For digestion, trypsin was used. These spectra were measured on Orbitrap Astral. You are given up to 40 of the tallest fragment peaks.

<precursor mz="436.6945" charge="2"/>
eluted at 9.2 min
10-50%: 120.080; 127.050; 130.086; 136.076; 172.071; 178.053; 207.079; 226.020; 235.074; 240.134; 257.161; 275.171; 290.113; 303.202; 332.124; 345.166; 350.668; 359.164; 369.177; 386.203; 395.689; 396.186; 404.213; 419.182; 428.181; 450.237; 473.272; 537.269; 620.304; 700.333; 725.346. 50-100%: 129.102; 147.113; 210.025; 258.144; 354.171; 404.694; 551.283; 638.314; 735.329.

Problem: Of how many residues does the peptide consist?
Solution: Number of residues: 7.

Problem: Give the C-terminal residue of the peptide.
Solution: K = lysine.

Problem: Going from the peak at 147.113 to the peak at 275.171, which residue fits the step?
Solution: Gap: 128.058 | Match: glutamine (Q) | Residue mass: 128.059

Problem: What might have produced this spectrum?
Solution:
1. M(+15.99)SSFEQK, confident

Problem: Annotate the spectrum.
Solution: 404.694 = parent-CH4SO²⁺ | 638.314 = y5 | 147.113 = y1 | 129.102 = y1-H2O | 354.171 = y6-H2O²⁺ | 258.144 = y2-NH3 | 551.283 = y4 | 235.074 = b2 | 725.346 = y6 | 275.171 = y2 | 428.181 = parent-NH3²⁺ | 207.079 = a2 | 404.213 = y3 | 130.086 = y1-NH3 | 386.203 = y3-H2O | 257.161 = y2-H2O | 120.080 = imm(F) | 620.304 = y5-H2O